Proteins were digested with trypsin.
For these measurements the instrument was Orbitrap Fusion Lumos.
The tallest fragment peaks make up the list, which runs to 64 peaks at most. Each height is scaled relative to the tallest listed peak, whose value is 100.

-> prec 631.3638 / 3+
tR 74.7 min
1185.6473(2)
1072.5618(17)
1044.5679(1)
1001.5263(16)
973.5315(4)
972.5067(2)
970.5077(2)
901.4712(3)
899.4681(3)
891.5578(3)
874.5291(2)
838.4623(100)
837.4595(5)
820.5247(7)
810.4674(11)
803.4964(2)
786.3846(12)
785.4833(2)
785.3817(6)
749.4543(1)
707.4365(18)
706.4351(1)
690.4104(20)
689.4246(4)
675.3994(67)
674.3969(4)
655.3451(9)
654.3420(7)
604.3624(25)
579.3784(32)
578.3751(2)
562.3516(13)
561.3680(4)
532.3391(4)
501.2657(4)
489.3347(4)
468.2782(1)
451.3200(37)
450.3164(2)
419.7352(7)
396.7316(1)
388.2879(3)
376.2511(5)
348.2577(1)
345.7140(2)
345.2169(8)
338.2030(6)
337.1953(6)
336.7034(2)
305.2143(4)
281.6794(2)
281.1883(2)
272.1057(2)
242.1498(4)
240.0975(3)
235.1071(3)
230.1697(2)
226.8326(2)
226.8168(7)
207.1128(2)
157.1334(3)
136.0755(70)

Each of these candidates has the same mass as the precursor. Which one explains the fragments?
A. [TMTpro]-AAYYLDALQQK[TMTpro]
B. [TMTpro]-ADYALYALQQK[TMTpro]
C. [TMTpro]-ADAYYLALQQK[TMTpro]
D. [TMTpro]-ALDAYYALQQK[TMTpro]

It's D: [TMTpro]-ALDAYYALQQK[TMTpro].

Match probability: 0.99
What each peak is: 136.0755 = imm Y, 207.1128 = internal-AY-CO, 235.1071 = internal-AY, 242.1498 = internal-LQ, 281.6794 = y(2)-NH3++, 305.2143 = cleaved tag, 348.2577 = a(1), 376.2511 = b(1), 451.3200 = y(1), 489.3347 = b(2), 561.3680 = y(2)-H2O, 562.3516 = y(2)-NH3, 579.3784 = y(2), 604.3624 = b(3), 675.3994 = b(4), 689.4246 = y(3)-H2O, 690.4104 = y(3)-NH3, 707.4365 = y(3), 803.4964 = y(4)-NH3, 810.4674 = a(5), 820.5247 = y(4), 838.4623 = b(5), 874.5291 = y(5)-NH3, 891.5578 = y(5), 973.5315 = a(6), 1001.5263 = b(6), 1044.5679 = a(7), 1072.5618 = b(7), 1185.6473 = b(8)